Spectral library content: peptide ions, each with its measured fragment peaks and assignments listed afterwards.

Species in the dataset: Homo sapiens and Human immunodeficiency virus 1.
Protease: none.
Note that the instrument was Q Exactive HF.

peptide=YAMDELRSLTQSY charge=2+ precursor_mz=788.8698
110.07 13
120.08 25
129.10 39
136.08 100 Y immonium
165.05 6
166.09 11
182.08 39 y1
198.09 5 int(QS-H2O)
207.11 57 a2
216.10 5 int(QS)
223.11 18
230.11 28 int(TQ)
235.11 56 b2
251.10 9 y2-H2O
269.11 50 y2
317.15 5 int(TQS)
379.16 14 y3-H2O
397.17 7 y3
417.26 9
480.21 6 y4-H2O
498.22 5 y4
845.42 5
854.44 22 y7
879.40 20 b7
959.50 11
966.43 12 b8
967.52 21 y8
1051.52 22 a9
1074.52 7
1079.52 45 b9
1096.56 14 y9
1136.54 7
1162.56 24 b10-H2O
1180.57 35 b10
1211.59 33 y10
1280.63 9 a11
1308.62 35 b11
1342.63 32 y11
1395.65 6 b12
1413.67 8 y12
Confidence: 99%

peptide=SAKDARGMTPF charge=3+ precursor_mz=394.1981
84.08 25 K-NH3 immonium
86.10 75
104.07 70
110.07 11
120.08 100 F immonium
122.08 36
129.10 42
131.08 39 a2
134.08 14
136.08 14
159.08 24 b2
166.09 31 y1
184.10 23
187.14 12
263.14 38 y2
316.91 17
331.10 9
335.12 22
402.20 9 b4
446.21 10
524.24 24
547.20 17
632.28 15
741.40 23
742.36 14
760.37 44
785.47 11
787.55 31
817.39 27 b8
842.44 15
870.47 12
874.42 31
874.45 10
890.45 41 a9
900.43 67 b9-H2O
918.44 89 b9
934.47 12
969.54 16
997.48 11 b10-H2O
1033.54 14
Confidence: 99%

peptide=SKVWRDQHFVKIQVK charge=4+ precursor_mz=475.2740
136.08 9
147.11 5 y1
156.08 6
165.05 5
166.09 8
182.08 7
216.13 7 b2
369.26 5
487.32 8 y4
557.28 9 int(VWRD)
615.42 15 y5
714.49 11 y6
794.40 8
822.40 12
861.55 11 y7
941.47 4
948.53 6
949.39 10
969.47 9
1009.53 12 a8
1037.53 24 b8
1068.54 6
1109.64 5 y9-NH3
1156.60 6 a9
1184.59 12 b9
1215.54 30
1241.57 9
1243.53 36
1261.55 5
1283.66 7 b10
1378.60 22
1425.61 7
1536.84 5
1583.88 28 y12
1664.93 7 y13-H2O
1682.94 100 y13
1794.01 10 y14-NH3
1811.04 6 y14
1880.05 10
1898.07 67 p
Confidence: 99%